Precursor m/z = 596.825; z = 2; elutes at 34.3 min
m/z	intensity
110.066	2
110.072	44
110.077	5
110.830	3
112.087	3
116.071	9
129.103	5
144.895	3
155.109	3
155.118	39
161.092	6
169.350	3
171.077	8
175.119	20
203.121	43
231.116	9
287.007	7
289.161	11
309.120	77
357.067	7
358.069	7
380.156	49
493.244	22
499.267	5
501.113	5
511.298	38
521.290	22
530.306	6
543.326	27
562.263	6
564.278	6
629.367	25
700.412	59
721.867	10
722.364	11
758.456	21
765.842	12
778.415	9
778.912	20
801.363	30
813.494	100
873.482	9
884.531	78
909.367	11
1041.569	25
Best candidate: [Acetyl]-EHALAVQVQR
Confidence: 0.99
PTMs: acetylation on the N-terminus; Calculated mass: 1191.6360 Da; Matched intensity: 57%; Organism: Homo sapiens; Precursor neutral mass: 1191.635 Da; Order not fixed by the main ion series: Q7-Q9
Marked peaks:
- immonium H, 110.072
- immonium R-NH3, 112.087
- y1, 175.119
- b2, 309.120
- b3, 380.156
- b4, 493.244
- y9(2+), 511.298
- y4, 530.306
- b5, 564.278
- y5, 629.367
- y6, 700.412
- y7, 813.494
- y8, 884.531

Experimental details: Derived from Homo sapiens. The digesting enzyme was trypsin. MS/MS fragmentation: HCD.